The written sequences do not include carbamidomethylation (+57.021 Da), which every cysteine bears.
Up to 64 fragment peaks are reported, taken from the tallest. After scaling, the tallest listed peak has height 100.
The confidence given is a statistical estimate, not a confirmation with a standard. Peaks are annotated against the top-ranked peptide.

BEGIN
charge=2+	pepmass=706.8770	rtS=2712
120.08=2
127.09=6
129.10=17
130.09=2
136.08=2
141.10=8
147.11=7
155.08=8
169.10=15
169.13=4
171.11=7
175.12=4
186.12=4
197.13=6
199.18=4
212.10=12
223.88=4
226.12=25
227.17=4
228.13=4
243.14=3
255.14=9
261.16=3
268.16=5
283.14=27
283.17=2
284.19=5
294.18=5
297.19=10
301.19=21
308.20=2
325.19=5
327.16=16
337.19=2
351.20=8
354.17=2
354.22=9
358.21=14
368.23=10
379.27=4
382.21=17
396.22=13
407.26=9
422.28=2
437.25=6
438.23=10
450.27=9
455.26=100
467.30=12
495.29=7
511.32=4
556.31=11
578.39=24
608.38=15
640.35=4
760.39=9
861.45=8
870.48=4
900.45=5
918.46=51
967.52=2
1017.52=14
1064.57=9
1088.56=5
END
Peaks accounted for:
F immonium 120.08
internal-GP-CO 127.09
y1-H2O 129.10
y1-NH3 130.09
internal-PA-CO 141.10
y1 147.11
internal-GP 155.08
internal-PA 169.10
b2 171.11
internal-PN 212.10
internal-GPA 226.12
b3 228.13
y2-H2O 243.14
y2 261.16
internal-PAV 268.16
internal-GGPA 283.14
a4 297.19
b4 325.19
y3 358.21
a5 368.23
b5 396.22
y4-H2O 437.25
y4-NH3 438.23
y4 455.26
a6 467.30
b6 495.29
y5 556.31
y7 760.39
y8 861.45
y9-H2O 900.45
y9 918.46
y10 1017.52
y11 1088.56
Assignment: LGGPAVGTGFTPPNK
Chance of being right: 99%
Monoisotopic mass: 1411.7460 Da
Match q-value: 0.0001
Order taken from the database: L1-G2, G9-F10

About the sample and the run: The sample material stems from Mus musculus. Sample details: material: male germ cells; fraction: fraction 5. Proteolysis: trypsin. Tandem mass spectra were obtained on Q Exactive HF by means of HCD fragmentation.